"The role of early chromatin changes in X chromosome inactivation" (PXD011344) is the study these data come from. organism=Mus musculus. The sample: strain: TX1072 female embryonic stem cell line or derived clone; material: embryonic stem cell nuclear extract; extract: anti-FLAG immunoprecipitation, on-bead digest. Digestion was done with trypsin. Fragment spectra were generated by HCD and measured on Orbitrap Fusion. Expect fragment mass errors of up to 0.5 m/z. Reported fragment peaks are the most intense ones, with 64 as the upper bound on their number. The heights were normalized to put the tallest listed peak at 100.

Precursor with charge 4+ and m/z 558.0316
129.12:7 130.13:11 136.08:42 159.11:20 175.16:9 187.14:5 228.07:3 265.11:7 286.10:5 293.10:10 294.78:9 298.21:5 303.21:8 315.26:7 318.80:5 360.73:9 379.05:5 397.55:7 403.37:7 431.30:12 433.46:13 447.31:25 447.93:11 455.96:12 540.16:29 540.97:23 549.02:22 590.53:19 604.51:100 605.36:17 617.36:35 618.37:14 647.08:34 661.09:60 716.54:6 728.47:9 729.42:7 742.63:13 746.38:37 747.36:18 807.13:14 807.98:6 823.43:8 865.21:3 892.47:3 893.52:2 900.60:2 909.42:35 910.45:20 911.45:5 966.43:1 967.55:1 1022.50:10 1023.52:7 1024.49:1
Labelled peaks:
129.12 a1
136.08 imm(Y)
159.11 imm(W)
175.16 y1
228.07 b2
286.10 y2-17
303.21 y2
318.80 b5^2
360.73 b9^3
431.30 y3
447.31 b8^2
540.16 b9^2
604.51 b10^2
617.36 y4
661.09 b11^2
742.63 b12^2
746.38 y5
747.36 y5 iso1
807.13 b13^2
892.47 y6-17
893.52 b8
909.42 y6
910.45 y6 iso1
1022.50 y7
1023.52 y7 iso1
Interpretation: RAHRDGTVWQLYEWQQR
Estimated confidence: very high
Modified residues: none
Formula: C99H145N33O27
Precursor error: -0.7 ppm
Share of listed intensity explained: 65%
Bonds covered: 11 of 16
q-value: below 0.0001
Measured neutral mass: 2228.097 Da
Residues whose order the peaks leave open: R1-A2, H3-D5, G6-V8